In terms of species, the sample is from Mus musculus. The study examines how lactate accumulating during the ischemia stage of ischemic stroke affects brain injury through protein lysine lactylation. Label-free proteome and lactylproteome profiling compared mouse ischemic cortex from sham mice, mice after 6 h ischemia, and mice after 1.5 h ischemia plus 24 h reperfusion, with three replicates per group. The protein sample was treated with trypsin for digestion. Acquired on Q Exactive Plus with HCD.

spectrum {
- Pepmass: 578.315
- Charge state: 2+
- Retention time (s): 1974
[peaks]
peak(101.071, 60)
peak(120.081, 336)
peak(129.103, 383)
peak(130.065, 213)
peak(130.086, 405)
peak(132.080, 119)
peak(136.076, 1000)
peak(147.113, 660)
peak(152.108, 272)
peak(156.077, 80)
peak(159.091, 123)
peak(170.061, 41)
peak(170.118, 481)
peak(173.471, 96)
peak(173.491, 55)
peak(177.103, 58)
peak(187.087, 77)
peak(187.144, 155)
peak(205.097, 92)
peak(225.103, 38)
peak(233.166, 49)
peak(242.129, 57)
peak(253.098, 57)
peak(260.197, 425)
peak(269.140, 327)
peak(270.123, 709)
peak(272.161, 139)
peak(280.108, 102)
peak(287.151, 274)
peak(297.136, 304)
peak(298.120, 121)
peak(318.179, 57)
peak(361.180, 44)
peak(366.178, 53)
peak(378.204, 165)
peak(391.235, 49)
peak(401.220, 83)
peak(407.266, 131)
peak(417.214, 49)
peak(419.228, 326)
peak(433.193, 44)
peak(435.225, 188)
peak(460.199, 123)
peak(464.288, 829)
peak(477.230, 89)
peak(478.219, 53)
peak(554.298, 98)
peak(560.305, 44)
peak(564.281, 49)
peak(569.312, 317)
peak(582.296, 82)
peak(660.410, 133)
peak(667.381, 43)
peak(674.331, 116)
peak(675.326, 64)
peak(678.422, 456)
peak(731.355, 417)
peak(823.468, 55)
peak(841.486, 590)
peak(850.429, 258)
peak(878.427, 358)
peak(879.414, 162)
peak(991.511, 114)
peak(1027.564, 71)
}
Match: QWYK(hib)GFLK [0.75]; else QWYK(hib)GFIK [0.15]
Mass alone cannot separate the I and L versions.
Identified fragments, taking the likeliest candidate:
| m/z | ion |
|---|---|
| 101.071 | a1 |
| 120.081 | Imm-F |
| 129.103 | y1-H2O |
| 130.086 | y1-NH3 |
| 136.076 | Imm-Y |
| 147.113 | y1 |
| 159.091 | Imm-W |
| 177.103 | GF-CO internal |
| 205.097 | GF internal |
| 260.197 | y2 |
| 272.161 | K(hib)G internal |
| 287.151 | a2 |
| 297.136 | b2-H2O |
| 298.120 | b2-NH3 |
| 318.179 | GFL internal |
| 366.178 | b5-H2O++ |
| 378.204 | YK(hib) internal |
| 407.266 | y3 |
| 419.228 | K(hib)GF internal |
| 435.225 | YK(hib)G internal |
| 460.199 | b3-H2O |
| 464.288 | y4 |
| 564.281 | WYK(hib) internal |
| 569.312 | parent-H2O++ |
| 582.296 | YK(hib)GF internal |
| 674.331 | b4-H2O |
| 678.422 | y5 |
| 731.355 | b5-H2O |
| 841.486 | y6 |
| 878.427 | b6-H2O |
| 991.511 | b7-H2O |
| 1027.564 | y7 |